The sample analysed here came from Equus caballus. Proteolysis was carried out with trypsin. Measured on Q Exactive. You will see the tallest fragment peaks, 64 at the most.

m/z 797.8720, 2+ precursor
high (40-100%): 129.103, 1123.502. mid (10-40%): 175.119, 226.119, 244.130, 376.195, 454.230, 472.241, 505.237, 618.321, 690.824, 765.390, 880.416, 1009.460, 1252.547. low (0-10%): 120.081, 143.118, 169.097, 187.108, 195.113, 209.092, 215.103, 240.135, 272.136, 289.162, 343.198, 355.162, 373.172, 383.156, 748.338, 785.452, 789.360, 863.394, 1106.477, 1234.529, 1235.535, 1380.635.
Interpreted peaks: y1 175.119, y2 289.162, y3 376.195, y4 505.237, y5 618.321, y6 765.390, y7 880.416, y8 1009.460, y9 1123.502, y10 1252.547, y11 1380.635, y11++ 690.824, y12++ 748.338, b2 215.103, b3 343.198, b4 472.241, y2-NH3 272.136, y7-NH3 863.394, y9-NH3 1106.477, y10-H2O 1234.529, b4-H2O 454.230, a2 187.108, prec-NH3++ 789.360, internal DK 244.130, internal DKE-H2O 355.162, internal DKE 373.172, immonium F 120.081, y10-H2O isotope 1235.535
First choice: VDKENEDFLESNR (0.99)
Molecular formula: C66H103N19O27 | Intensity explained: 72% | Bonds covered: 12 of 12 | Protein match: Ceruloplasmin (CP, F6PQ46) | Protein positions: 245-257 | Taxon: Equus caballus | Precursor neutral mass: 1593.729 Da | Order taken from the database: none